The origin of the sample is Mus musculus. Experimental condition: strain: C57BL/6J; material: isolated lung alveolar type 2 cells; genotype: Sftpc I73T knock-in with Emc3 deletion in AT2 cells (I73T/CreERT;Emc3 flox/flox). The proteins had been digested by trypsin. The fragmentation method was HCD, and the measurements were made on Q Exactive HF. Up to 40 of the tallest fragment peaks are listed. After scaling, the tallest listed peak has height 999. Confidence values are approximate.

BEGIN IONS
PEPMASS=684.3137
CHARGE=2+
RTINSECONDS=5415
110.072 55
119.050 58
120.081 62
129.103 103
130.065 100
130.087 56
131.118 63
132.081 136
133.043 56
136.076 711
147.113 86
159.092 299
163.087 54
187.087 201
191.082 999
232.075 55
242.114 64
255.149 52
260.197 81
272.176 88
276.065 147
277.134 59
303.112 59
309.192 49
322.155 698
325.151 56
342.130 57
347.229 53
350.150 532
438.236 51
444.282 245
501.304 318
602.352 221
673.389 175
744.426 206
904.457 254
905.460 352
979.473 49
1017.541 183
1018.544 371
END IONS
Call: C[Carbamidomethyl]DLGSPEDFLSK (confidence 0.90)
Mods: carbamidomethylation on C1
Matched intensity: 12%
Bond coverage: 4 of 11
Matched peaks: 147.113 -> y1, 347.229 -> y3, 979.473 -> y9, 276.065 -> b2, 129.103 -> y1-H2O, 130.087 -> y1-NH3, 904.457 -> y8-H2O, 133.043 -> a1, 120.081 -> Imm-F
Likely co-fragmented peptide: YWLC[Carbamidomethyl]AATGPSIK/2 at m/z 683.85, with 260.197 -> y2, 350.150 -> b2, 444.282 -> y4, 501.304 -> y5, 602.352 -> y6, 673.389 -> y7, 744.426 -> y8, 1017.541 -> y10